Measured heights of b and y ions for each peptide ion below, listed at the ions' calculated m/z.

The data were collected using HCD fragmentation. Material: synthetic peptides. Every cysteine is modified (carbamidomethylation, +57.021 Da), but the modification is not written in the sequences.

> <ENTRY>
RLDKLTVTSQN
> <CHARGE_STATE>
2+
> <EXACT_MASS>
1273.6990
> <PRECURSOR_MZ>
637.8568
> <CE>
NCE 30
133.061 0.84 y(1)
261.119 0.68 y(2)
348.151 0.42 y(3)
385.219 0.32 b(3)
449.199 0.47 y(4)
464.285 0.11 b(8) 2+
507.801 0.21 b(9) 2+
513.314 0.32 b(4)
548.267 0.11 y(5)
571.830 0.63 b(10) 2+
626.398 0.37 b(5)
649.315 0.11 y(6)
727.446 0.37 b(6)
826.515 1.00 b(7)
927.562 0.63 b(8)
1014.594 0.47 b(9)
1142.653 0.21 b(10)
$$$$

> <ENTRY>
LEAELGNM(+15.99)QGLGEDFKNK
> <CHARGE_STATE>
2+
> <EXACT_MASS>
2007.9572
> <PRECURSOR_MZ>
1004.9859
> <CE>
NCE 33
147.113 0.07 y(1)
243.134 1.00 b(2)
261.156 0.54 y(2)
314.171 0.66 b(3)
389.251 0.21 y(3)
443.214 0.38 b(4)
536.319 0.44 y(4)
556.298 0.03 b(5)
613.319 0.02 b(6)
641.808 0.01 y(11) 2+
651.346 0.21 y(5)
698.830 0.02 y(12) 2+
727.362 0.06 b(7)
780.389 0.08 y(6)
783.883 0.07 y(14) 2+
837.410 0.43 y(7)
848.404 0.02 y(15) 2+
874.398 0.04 b(8)
874.912 0.01 b(16) 2+
883.923 0.04 y(16) 2+
948.444 0.02 y(17) 2+
950.494 0.12 y(8)
1002.456 0.02 b(9)
1007.516 0.37 y(9)
1059.478 0.02 b(10)
1135.574 0.08 y(10)
1282.610 0.05 y(11)
1396.653 0.04 y(12)
1453.674 0.17 y(13)
1566.758 0.04 y(14)
1766.838 0.01 y(16)
$$$$

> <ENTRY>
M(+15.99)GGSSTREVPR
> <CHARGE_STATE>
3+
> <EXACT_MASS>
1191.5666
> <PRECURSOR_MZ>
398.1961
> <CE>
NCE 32
136.589 0.02 y(2) 2+
175.119 0.41 y(1)
186.124 0.03 y(3) 2+
205.064 0.05 b(2)
272.172 0.51 y(2)
328.696 0.08 y(5) 2+
371.240 0.19 y(3)
379.219 0.39 y(6) 2+
422.735 0.52 y(7) 2+
466.251 0.32 y(8) 2+
494.762 0.46 y(9) 2+
500.283 0.23 y(4)
523.273 1.00 y(10) 2+
$$$$

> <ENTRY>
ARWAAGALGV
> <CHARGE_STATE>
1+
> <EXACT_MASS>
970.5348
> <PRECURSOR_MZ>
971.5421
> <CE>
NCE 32
228.146 1.00 b(2)
414.225 0.71 b(3)
485.262 0.57 b(4)
556.299 0.60 b(5)
613.320 0.43 b(6)
684.358 0.63 b(7)
797.442 0.46 b(8)
854.463 0.51 b(9)
$$$$

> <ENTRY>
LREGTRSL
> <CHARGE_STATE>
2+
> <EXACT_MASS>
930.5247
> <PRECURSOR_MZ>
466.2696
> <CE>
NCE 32
132.102 0.04 y(1)
219.134 0.04 y(2)
270.192 0.03 b(2)
357.206 0.11 b(6) 2+
400.722 0.04 b(7) 2+
409.728 1.00 y(7) 2+
533.304 0.07 y(5)
557.304 0.01 b(5)
662.347 0.15 y(6)
818.448 0.02 y(7)
$$$$

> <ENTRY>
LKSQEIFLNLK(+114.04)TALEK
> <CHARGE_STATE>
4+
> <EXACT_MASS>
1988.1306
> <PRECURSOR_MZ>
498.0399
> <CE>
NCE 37
147.113 0.48 y(1)
242.186 0.22 b(2)
276.155 0.30 y(2)
329.218 0.08 b(3)
344.201 0.08 y(8) 3+
389.239 0.27 y(3)
457.277 0.12 b(4)
458.777 0.13 y(7) 2+
460.277 0.41 y(4)
561.324 1.00 y(5)
586.320 0.69 b(5)
645.874 0.10 y(10) 2+
699.404 0.20 b(6)
803.462 0.50 y(6)
846.472 0.17 b(7)
916.546 0.35 y(7)
1030.589 0.42 y(8)
$$$$

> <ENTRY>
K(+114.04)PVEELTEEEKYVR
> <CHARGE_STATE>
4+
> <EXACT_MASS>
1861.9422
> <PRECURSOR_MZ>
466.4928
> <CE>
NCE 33
175.119 0.30 y(1)
274.187 0.12 y(2)
283.176 0.21 y(4) 2+
340.198 0.34 b(2)
347.698 0.04 y(5) 2+
412.219 0.09 y(6) 2+
437.251 0.29 y(3)
439.266 0.45 b(3)
476.740 0.26 y(7) 2+
527.264 1.00 y(8) 2+
540.942 0.05 y(13) 3+
565.346 0.28 y(4)
568.309 0.34 b(4)
583.806 0.35 y(9) 2+
648.328 0.26 y(10) 2+
694.388 0.34 y(5)
697.352 0.39 b(5)
712.849 0.17 y(11) 2+
713.857 0.04 b(11) 2+
762.383 0.11 y(12) 2+
810.436 0.04 b(6)
810.909 0.04 y(13) 2+
823.431 0.52 y(6)
952.473 0.29 y(7)
1053.521 0.31 y(8)
1166.605 0.06 y(9)
$$$$

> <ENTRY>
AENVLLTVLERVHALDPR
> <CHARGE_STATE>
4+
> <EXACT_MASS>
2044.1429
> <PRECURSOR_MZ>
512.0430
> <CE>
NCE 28
175.119 0.22 y(1)
201.087 0.22 b(2)
272.172 1.00 y(2)
315.130 0.14 b(3)
387.199 0.02 y(3)
414.198 0.06 b(4)
469.269 0.06 y(12) 3+
482.278 0.03 y(8) 2+
500.283 0.02 y(4)
506.963 0.10 y(13) 3+
527.282 0.03 b(5)
544.658 0.14 y(14) 3+
546.799 0.05 y(9) 2+
571.320 0.04 y(5)
577.681 0.05 y(15) 3+
603.341 0.18 y(10) 2+
615.695 0.16 y(16) 3+
624.351 0.08 b(17) 3+
652.875 0.23 y(11) 2+
658.709 0.03 y(17) 3+
703.399 0.41 y(12) 2+
708.379 0.02 y(6)
759.941 0.32 y(13) 2+
816.483 0.32 y(14) 2+
$$$$

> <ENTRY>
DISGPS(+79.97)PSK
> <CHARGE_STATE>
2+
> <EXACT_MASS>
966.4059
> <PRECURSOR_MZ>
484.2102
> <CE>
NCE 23
147.113 0.01 y(1)
229.118 0.46 b(2)
316.150 0.11 b(3)
370.155 0.06 y(7) 2+
373.172 0.04 b(4)
498.196 0.01 y(4)
595.249 0.11 y(5)
652.270 0.20 y(6)
739.302 1.00 y(7)
$$$$

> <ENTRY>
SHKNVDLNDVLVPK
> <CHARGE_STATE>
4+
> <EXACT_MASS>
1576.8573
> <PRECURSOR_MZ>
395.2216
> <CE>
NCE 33
147.113 0.24 y(1)
225.098 0.18 b(2)
244.166 1.00 y(2)
341.169 0.08 b(6) 2+
343.234 0.14 y(3)
353.193 0.04 b(3)
397.711 0.06 b(7) 2+
454.733 0.07 b(8) 2+
456.318 0.15 y(4)
467.236 0.04 b(4)
512.246 0.24 b(9) 2+
566.305 0.07 b(5)
681.331 0.11 b(6)
794.416 0.05 b(7)
1023.485 0.03 b(9)
$$$$

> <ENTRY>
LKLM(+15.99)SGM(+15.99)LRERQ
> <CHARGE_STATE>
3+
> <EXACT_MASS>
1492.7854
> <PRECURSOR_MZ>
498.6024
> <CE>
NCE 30
147.076 0.14 y(1)
242.186 0.22 b(2)
303.178 0.04 y(2)
355.270 0.07 b(3)
432.220 0.01 y(3)
453.235 0.04 y(7) 2+
453.743 0.01 b(8) 2+
496.751 0.14 y(8) 2+
570.268 0.28 y(9) 2+
596.315 0.07 b(10) 2+
626.810 1.00 y(10) 2+
690.858 0.08 y(11) 2+
$$$$